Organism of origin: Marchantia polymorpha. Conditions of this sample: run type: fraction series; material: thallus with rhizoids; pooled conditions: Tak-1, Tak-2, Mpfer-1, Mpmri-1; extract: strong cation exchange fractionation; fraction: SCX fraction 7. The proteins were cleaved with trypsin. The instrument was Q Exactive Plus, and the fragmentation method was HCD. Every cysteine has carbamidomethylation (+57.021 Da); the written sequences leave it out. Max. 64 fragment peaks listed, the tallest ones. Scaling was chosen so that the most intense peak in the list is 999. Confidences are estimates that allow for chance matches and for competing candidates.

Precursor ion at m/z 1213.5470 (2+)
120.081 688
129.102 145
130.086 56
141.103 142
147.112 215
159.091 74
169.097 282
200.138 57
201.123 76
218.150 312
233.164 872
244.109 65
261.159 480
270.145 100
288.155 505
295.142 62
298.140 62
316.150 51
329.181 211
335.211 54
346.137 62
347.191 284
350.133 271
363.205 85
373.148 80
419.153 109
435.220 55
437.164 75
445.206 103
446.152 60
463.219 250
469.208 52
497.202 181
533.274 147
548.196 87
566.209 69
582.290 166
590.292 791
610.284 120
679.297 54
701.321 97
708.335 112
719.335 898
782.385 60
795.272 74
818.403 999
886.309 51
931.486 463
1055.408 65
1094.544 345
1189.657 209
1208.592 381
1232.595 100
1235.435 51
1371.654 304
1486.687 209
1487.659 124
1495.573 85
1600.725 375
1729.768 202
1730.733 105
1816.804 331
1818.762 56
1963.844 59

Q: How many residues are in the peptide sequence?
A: Number of residues: 20.

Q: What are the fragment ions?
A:
120.081: immonium F
129.102: y1-H2O
130.086: y1-NH3
147.112: y1
159.091: immonium W
200.138: y2-H2O
201.123: y2-NH3
218.150: y2
233.164: a2
244.109: internal GW
261.159: b2
298.140: internal ISD-H2O
316.150: internal ISD
329.181: y3-H2O
347.191: y3
350.133: internal SDF
373.148: internal EGW
435.220: a4
437.164: internal SDFS
445.206: b4-H2O
446.152: internal SEND
463.219: b4
533.274: y4
582.290: a5
590.292: y5
610.284: b5
701.321: y6-H2O
719.335: y6
818.403: y7
931.486: y8
1094.544: y9
1208.592: y10
1371.654: y11
1486.687: y12
1600.725: y13
1729.768: y14
1816.804: y15

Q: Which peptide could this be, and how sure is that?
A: FISDFSENDYNYIVEGWEAK
Match confidence: 0.99